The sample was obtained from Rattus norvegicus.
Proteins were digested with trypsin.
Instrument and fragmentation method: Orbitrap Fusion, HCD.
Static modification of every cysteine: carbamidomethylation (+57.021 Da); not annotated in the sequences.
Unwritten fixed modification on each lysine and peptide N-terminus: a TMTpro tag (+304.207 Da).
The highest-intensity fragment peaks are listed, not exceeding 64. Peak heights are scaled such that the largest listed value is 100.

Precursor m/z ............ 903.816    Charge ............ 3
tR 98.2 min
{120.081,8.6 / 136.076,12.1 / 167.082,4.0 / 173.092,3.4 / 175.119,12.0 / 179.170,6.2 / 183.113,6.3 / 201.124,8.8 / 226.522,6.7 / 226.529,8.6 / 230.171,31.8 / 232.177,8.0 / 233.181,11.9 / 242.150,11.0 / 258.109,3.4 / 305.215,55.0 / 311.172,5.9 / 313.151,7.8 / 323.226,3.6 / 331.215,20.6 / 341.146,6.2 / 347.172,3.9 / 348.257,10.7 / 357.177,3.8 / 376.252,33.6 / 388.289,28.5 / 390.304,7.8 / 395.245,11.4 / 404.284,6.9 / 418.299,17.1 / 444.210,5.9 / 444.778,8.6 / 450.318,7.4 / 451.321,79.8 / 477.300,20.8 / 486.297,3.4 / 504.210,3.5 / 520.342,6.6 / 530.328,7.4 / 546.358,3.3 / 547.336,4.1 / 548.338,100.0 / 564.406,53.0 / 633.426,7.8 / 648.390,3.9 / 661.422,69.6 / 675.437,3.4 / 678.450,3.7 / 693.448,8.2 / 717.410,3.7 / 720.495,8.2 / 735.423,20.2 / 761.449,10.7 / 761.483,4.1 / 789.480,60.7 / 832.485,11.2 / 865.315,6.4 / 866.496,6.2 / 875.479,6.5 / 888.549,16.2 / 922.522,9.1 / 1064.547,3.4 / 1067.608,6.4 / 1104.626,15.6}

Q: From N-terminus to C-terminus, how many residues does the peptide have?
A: 20 residues in total.

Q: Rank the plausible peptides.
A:
  ATAIQVTDISGGCGAM(ox)YEIK | very likely

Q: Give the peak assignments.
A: 451.321 y1; 564.406 y2; 693.448 y3; 376.252 b1; 477.300 b2; 548.338 b3; 661.422 b4; 789.480 b5; 888.549 b6; 1104.626 b8; 675.437 y3-H2O; 1067.608 y7-CH4SO; 530.328 b3-H2O; 348.257 a1; 520.342 a3; 633.426 a4; 761.483 a5; 173.092 internal-TA; 183.113 internal-VT-H2O; 201.124 internal-VT; 242.150 internal-IQ; 444.210 internal-QVTD; 136.076 imm(Y); 305.215 tag ion

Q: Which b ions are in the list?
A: b1, b2, b3, b4, b5, b6 and b8.